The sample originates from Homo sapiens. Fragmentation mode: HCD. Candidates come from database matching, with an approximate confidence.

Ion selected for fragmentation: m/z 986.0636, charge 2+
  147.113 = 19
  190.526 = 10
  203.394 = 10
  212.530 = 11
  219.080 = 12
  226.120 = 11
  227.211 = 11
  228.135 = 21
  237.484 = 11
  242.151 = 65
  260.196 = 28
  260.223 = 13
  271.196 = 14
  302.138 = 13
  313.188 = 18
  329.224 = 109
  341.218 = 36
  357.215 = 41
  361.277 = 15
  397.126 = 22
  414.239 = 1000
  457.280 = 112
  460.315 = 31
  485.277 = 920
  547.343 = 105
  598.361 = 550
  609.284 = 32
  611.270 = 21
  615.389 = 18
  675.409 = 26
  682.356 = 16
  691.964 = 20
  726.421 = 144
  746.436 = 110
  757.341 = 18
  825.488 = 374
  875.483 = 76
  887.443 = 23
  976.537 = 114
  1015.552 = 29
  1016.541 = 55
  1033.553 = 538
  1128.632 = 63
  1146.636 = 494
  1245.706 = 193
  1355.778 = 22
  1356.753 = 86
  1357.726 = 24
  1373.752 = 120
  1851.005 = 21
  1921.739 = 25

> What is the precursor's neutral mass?
1970.113 Da, i.e. (m/z − 1.00728) × 2.

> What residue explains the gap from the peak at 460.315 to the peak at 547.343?
The spacing of 87.028 matches serine (S), whose residue mass is 87.032.

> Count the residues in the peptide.
19 residues.

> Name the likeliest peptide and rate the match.
#1 RTVGALQVLGTEAQSSLLK, confident

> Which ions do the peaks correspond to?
{"y1": 147.11, "y2": 260.20, "y4": 460.32, "y5": 547.34, "y6": 675.41, "y7": 746.44, "y8": 875.48, "y9": 976.54, "y10": 1033.55, "y11": 1146.64, "y12": 1245.71, "y13": 1373.75, "b4": 414.24, "b5": 485.28, "b6": 598.36, "b7": 726.42, "b8": 825.49, "y10-H2O": 1015.55, "y10-NH3": 1016.54, "y11-H2O": 1128.63, "y13-H2O": 1355.78, "y13-NH3": 1356.75, "a3": 329.22, "internal QV": 228.14, "internal LQ": 242.15, "internal ALQ": 313.19, "internal LQV": 341.22}